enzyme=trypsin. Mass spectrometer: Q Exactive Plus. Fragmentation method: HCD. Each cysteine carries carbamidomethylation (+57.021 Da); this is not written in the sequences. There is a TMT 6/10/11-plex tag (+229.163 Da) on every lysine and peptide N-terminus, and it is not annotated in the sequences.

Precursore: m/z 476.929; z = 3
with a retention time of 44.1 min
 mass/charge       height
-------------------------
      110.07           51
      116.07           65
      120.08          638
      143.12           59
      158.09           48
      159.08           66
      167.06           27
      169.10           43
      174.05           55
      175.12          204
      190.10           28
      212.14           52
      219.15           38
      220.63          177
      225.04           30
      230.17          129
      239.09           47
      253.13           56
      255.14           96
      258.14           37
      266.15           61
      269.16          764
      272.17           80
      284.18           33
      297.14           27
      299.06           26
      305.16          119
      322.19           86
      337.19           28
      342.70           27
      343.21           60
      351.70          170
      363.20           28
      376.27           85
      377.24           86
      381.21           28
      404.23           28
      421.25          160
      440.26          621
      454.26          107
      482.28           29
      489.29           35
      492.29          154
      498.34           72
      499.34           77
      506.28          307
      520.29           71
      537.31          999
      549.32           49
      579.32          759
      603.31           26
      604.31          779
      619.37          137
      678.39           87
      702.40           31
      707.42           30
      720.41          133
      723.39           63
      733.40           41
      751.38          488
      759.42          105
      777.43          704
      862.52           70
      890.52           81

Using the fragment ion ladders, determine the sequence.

With m/z 476.929 and charge 3+, the precursor has a neutral mass of 1427.765 Da.

In the y series, reading runs from the C-terminus and begins at water plus a proton (19.018):
y1 175.12: +156.10 = R
y2 322.19: +147.07 = F
y3 421.25: +99.06 = V
y4 492.29: +71.04 = A
y5 579.32: +87.03 = S
y6 678.39: +99.07 = V
From: last y ion; to: whole peptide (MH+); difference: 750.38 = an unread stretch

b fragments, read from the N-terminus, starting with one proton (1.007):
b? 489.29: +488.28 = an unread stretch
b? 604.31: +115.02 = D
b? 751.38: +147.07 = F

Partial sequence: <gap 488.28>DFVSAVFR.

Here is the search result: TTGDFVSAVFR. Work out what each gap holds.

The gap of 488.28 is [+229.1629]-TTG, calculated 488.280.
The whole peptide comes to 1427.761 Da, against 1427.765 measured.

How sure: 0.99
Fragment annotation: 120.08 -> F immonium, 158.09 -> y1-NH3, 175.12 -> y1, 230.17 -> tag ion, 258.14 -> int. VSA, 305.16 -> y2-NH3, 322.19 -> y2, 404.23 -> y3-NH3, 421.25 -> y3, 489.29 -> b3, 492.29 -> y4, 579.32 -> y5, 604.31 -> b4, 678.39 -> y6, 723.39 -> a5, 751.38 -> b5